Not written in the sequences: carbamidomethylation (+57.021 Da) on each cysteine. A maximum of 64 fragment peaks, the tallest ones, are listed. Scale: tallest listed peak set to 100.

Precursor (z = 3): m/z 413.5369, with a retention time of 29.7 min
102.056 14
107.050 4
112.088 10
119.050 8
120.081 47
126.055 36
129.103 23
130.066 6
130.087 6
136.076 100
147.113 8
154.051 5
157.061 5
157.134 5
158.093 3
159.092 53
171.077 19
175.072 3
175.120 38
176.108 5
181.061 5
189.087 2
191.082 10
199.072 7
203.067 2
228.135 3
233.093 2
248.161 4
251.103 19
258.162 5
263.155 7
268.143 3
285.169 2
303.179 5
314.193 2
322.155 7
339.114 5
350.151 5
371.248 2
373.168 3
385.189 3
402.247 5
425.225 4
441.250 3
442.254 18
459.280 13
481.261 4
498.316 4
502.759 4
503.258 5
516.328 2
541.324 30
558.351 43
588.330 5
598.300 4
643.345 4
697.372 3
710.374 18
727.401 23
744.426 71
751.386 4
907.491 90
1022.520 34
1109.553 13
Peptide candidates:
1. ESDYWVQRR (99%)
Elemental formula: C54H79N17O17
Theoretical neutral mass: 1237.5840 Da
Mass error: +3.9 ppm
Explained intensity: 65%
Bond coverage: 7 of 8
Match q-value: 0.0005
Source protein: Lipoprotein (FUT82_13800, A0A0B7GT51)
Position in protein: 137-145
Precursor neutral mass: 1237.589 Da
Assigned peaks:
102.056 14 a1
107.050 4 unknown
112.088 10 immonium R-NH3
119.050 8 unknown
120.081 47 unknown
126.055 36 unknown
129.103 23 unknown
130.066 6 unknown
130.087 6 unknown
136.076 100 immonium Y
147.113 8 unknown
154.051 5 unknown
157.061 5 unknown
157.134 5 unknown
158.093 3 y1-NH3
159.092 53 immonium W
171.077 19 unknown
175.072 3 internal-SD-CO
175.120 38 y1
176.108 5 unknown
181.061 5 unknown
189.087 2 a2
191.082 10 unknown
199.072 7 b2-H2O
203.067 2 internal-SD
228.135 3 internal-VQ
233.093 2 unknown
248.161 4 unknown
251.103 19 unknown
258.162 5 unknown
263.155 7 unknown
268.143 3 unknown
285.169 2 internal-QR
303.179 5 unknown
314.193 2 y2-NH3
322.155 7 internal-YW-CO
339.114 5 unknown
350.151 5 internal-YW
371.248 2 unknown
373.168 3 unknown
385.189 3 unknown
402.247 5 unknown
425.225 4 unknown
441.250 3 unknown
442.254 18 y3-NH3
459.280 13 y3
481.261 4 unknown
498.316 4 unknown
502.759 4 y7-H2O²⁺
503.258 5 unknown
516.328 2 unknown
541.324 30 y4-NH3
558.351 43 y4
588.330 5 unknown
598.300 4 unknown
643.345 4 unknown
697.372 3 unknown
710.374 18 unknown
727.401 23 y5-NH3
744.426 71 y5
751.386 4 unknown
907.491 90 y6
1022.520 34 y7
1109.553 13 y8

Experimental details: Sample details: material: cell pellet. Digestion enzyme: trypsin. The peptides were measured on Q Exactive.